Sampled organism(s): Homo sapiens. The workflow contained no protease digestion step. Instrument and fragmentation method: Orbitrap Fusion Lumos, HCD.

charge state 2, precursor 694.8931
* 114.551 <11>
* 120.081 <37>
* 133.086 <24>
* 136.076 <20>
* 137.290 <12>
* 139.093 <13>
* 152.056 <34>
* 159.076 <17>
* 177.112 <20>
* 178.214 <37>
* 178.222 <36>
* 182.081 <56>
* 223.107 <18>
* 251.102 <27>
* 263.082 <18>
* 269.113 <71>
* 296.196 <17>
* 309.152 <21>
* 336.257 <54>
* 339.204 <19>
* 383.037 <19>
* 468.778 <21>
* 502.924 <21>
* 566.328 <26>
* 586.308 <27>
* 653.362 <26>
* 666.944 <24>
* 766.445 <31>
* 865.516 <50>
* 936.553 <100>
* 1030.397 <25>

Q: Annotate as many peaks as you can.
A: 936.553 -> b10; 269.113 -> y2; 182.081 -> y1; 865.516 -> b9; 766.445 -> b8; 251.102 -> y2-H2O; 566.328 -> b6; 653.362 -> b7; 136.076 -> imm Y; 339.204 -> b4; 159.076 -> internal AS

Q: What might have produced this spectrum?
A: LPAGINSIVAIASY
How sure: secure, 99%

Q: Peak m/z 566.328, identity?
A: m/z 566.328 is assigned as b6, that is, the first 6 residues (LPAGIN), charge 1+.

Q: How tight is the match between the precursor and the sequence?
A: The error is +0.4 ppm relative to the theoretical m/z of 694.8928.